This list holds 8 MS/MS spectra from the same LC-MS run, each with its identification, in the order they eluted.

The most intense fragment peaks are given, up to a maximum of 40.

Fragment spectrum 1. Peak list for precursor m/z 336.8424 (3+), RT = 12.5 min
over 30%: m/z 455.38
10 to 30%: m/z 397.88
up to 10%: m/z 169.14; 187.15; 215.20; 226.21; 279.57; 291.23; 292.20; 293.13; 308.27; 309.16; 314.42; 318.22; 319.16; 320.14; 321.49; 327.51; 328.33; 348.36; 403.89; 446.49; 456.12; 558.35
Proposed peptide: VDVHAENPK [98%]
Fragment matches: 215.20 -> b2, 348.36 -> y6^2, 397.88 -> y7^2, 446.49 -> y8-18^2, 455.38 -> y8^2, 558.35 -> y5

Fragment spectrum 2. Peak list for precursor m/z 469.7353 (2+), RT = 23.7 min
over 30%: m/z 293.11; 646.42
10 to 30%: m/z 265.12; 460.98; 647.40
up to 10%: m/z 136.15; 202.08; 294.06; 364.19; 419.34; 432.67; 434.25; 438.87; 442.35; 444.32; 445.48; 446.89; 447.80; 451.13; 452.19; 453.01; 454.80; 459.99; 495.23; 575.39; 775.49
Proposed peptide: YEAMPVTK [99%]
Fragment matches: 265.12 -> a2, 293.11 -> b2, 364.19 -> b3, 444.32 -> y4, 445.48 -> y4 13C, 460.98 -> prec-18^2, 495.23 -> b4, 575.39 -> y5, 646.42 -> y6, 647.40 -> y6 13C, 775.49 -> y7

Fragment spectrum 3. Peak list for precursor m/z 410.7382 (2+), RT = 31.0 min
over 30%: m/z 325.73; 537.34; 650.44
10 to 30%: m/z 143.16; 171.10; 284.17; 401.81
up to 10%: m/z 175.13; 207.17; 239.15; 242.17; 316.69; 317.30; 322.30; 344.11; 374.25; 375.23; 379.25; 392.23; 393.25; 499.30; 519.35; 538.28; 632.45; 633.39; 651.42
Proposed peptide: AVLQSFR [99%]
Fragment matches: 143.16 -> a2, 171.10 -> b2, 175.13 -> y1, 284.17 -> b3, 316.69 -> y5-18^2, 322.30 -> y2, 325.73 -> y5^2, 375.23 -> y6^2, 392.23 -> y3-17, 401.81 -> prec-18^2, 499.30 -> b5, 537.34 -> y4, 538.28 -> y4 13C, 633.39 -> y5-17, 650.44 -> y5, 651.42 -> y5 13C

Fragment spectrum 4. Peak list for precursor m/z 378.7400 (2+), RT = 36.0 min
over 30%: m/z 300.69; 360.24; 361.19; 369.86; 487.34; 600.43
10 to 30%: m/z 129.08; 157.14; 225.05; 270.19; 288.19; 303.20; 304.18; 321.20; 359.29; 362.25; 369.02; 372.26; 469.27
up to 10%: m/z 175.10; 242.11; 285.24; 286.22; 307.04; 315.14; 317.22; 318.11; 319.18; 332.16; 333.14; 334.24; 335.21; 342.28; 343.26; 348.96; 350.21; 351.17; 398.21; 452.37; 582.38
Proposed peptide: GVLQALR [99%]
Fragment matches: 129.08 -> a2, 157.14 -> b2, 175.10 -> y1, 242.11 -> a3, 270.19 -> b3, 288.19 -> y2, 300.69 -> y5^2, 342.28 -> y3-17, 350.21 -> y6^2, 359.29 -> y3, 369.86 -> prec-18^2, 398.21 -> b4, 452.37 -> b5-17, 469.27 -> b5, 487.34 -> y4, 582.38 -> b6, 600.43 -> y5

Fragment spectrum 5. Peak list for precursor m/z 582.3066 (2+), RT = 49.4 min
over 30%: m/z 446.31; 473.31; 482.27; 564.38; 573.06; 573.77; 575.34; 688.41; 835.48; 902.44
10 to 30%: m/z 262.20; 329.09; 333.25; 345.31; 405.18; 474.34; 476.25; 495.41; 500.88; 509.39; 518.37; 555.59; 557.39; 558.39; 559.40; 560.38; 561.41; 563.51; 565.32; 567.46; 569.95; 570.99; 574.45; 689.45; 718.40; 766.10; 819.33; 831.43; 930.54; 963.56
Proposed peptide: AEQFIELASR [99%]
Fragment matches: 262.20 -> y2, 329.09 -> b3, 333.25 -> y3, 446.31 -> y4, 476.25 -> b4, 482.27 -> y8^2, 573.06 -> prec-18^2, 575.34 -> y5, 688.41 -> y6, 689.45 -> y6 13C, 718.40 -> b6, 831.43 -> b7, 835.48 -> y7, 902.44 -> b8, 963.56 -> y8

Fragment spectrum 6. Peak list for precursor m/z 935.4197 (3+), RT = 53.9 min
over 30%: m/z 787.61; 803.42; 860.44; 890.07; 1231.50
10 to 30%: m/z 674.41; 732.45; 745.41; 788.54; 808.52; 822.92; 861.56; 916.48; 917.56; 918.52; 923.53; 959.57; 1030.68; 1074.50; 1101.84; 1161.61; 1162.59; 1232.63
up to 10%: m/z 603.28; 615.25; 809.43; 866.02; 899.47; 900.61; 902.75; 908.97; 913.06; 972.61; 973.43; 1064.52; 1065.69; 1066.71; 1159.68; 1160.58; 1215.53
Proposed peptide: GSSSSDKPVADEAPEWSDVDAADIEAR [90%]
Fragment matches: 603.28 -> y5, 674.41 -> y6, 745.41 -> y7, 787.61 -> y14^2, 860.44 -> y8, 861.56 -> y8 13C, 866.02 -> b17^2, 899.47 -> b10-17, 916.48 -> b10, 923.53 -> b18^2, 959.57 -> y9, 1030.68 -> b20^2, 1074.50 -> y10, 1101.84 -> b22^2, 1160.58 -> b12, 1161.61 -> y11, 1162.59 -> y11 13C, 1215.53 -> b24^2, 1231.50 -> b13, 1232.63 -> b13 13C

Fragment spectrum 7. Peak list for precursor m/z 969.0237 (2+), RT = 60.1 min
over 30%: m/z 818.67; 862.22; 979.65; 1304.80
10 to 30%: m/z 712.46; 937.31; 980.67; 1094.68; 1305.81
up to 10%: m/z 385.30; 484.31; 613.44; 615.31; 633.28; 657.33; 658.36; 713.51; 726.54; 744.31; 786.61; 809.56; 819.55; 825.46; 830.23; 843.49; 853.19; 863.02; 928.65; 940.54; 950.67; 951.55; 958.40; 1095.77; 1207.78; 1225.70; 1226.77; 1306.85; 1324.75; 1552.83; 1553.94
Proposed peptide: TLSPSM[Oxidation]PIDPAVVEVPLR [99%]
Fragment matches: 385.30 -> y3, 484.31 -> y4, 613.44 -> y5, 615.31 -> b6-18, 633.28 -> b6, 712.46 -> y6, 713.51 -> y6 13C, 726.54 -> y13^2, 809.56 -> y15-18^2, 818.67 -> y15^2, 825.46 -> b8-18, 843.49 -> b8, 862.22 -> y16^2, 940.54 -> b9-18, 958.40 -> b9, 979.65 -> y9, 980.67 -> y9 13C, 1094.68 -> y10, 1095.77 -> y10 13C, 1207.78 -> y11, 1225.70 -> b12, 1226.77 -> b12 13C, 1304.80 -> y12, 1305.81 -> y12 13C, 1324.75 -> b13, 1552.83 -> b15, 1553.94 -> b15 13C

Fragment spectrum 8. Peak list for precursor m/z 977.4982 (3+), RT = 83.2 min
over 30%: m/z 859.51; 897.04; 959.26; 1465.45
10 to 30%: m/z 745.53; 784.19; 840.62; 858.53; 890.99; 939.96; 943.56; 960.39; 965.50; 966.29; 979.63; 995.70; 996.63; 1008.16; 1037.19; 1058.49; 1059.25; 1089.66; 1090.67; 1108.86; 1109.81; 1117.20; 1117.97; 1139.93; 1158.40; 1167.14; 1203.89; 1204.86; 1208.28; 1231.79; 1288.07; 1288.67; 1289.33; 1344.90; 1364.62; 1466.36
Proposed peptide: IEINEDTGEHLISGQGELHLEVITQR [90%]
Fragment matches: 745.53 -> y6, 784.19 -> y14^2, 840.62 -> y15^2 or y7-18, 858.53 -> y7, 859.51 -> y23^3, 897.04 -> y16^2 or y24^3, 965.50 -> y17^2, 995.70 -> y8, 996.63 -> y8 13C, 1037.19 -> b19^2, 1108.86 -> y9, 1158.40 -> b21^2, 1344.90 -> y24^2, 1364.62 -> b12

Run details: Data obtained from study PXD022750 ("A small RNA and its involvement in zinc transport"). Taxonomy: Haloferax volcanii. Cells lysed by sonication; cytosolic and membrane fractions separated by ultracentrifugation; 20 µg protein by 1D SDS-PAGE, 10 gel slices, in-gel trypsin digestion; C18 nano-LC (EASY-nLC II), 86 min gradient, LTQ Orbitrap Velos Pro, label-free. Experimental condition: strain: H66; genotype: wild type; material: cells; extract: cytosolic fraction; medium: Hv-Ca medium with uracil; time: exponential phase (OD650 0.6-0.74). The peptides come from proteins digested with trypsin. The instrument was LTQ Orbitrap Velos, and the fragmentation method was CID. Expect fragment mass errors of up to 0.5 m/z.